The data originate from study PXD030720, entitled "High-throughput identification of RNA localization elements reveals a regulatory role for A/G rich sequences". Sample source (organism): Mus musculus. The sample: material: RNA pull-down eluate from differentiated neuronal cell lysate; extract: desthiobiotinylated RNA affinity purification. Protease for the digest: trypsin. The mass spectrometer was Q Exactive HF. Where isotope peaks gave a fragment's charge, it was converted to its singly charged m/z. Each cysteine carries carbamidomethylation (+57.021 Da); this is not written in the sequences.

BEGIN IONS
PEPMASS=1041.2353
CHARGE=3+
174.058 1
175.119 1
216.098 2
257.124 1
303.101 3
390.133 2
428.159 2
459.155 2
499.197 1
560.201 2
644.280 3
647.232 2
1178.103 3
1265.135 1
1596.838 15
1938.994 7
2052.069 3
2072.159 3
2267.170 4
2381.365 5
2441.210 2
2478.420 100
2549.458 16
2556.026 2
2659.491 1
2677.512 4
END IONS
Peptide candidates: {"GMGAQQAPPVLGPILEEQARPPQNLLQLR": 0.60, "another sequence or form": 0.40}
Annotated peaks:
ion	m/z
y1	175.119
y18	2072.159
y21	2381.365
y22	2478.420
y23	2549.458
y24	2677.512
b7	644.280
y24-H2O	2659.491
b5-NH3	428.159
internal QQ	257.124